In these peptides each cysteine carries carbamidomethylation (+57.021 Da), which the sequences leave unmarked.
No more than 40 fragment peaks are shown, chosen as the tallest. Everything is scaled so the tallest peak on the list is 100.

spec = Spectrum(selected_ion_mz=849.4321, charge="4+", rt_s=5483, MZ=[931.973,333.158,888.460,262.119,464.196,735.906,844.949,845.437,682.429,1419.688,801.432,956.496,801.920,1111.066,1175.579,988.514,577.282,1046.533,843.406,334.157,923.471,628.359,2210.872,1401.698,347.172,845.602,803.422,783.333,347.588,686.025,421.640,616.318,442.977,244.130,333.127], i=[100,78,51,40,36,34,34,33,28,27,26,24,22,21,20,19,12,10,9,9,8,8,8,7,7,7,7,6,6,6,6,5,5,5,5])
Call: [+43.0058]-AFAMIIDKLEEDISSSMTNSTAASRPPVTLR
Confidence: high
Theoretical neutral mass: 3393.6908 Da | Error: +2.5 ppm | Intensity explained: 70% | Bonds covered: 12 of 30 | Measured neutral mass: 3393.699 Da | Residues the ladder does not order: A1-F2, I6-D12, T18-N19, S20-R25, P26-R31
Annotated peaks: y18^2 (931.97), b3 (333.16), y17^2 (888.46), b2 (262.12), b4 (464.20), y14^2 (735.91), y16^2 (844.95), y6 (682.43), b12 (1419.69), y15^2 (801.43), y19^2 (988.51), b5 (577.28), y18-NH3^2 (923.47), y12^2 (628.36), b12-H2O (1401.70), int. DK (244.13)

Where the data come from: Organism(s): Homo sapiens. The study compares the global phosphoproteomes of two patient-matched colon cancer cell lines, SW480 (primary tumour) and SW620 (lymph node metastasis), to find constitutive signalling changes linked to metastasis. Three replicate samples (A, B, C) were fractionated and enriched for phosphopeptides by IMAC or TiO2, with non-enriched peptide runs also acquired. Sample details: material: cultured colon cancer cells; method: Q Exactive LC-MS/MS. Cleavage enzyme: trypsin. Which fragmentation method? HCD.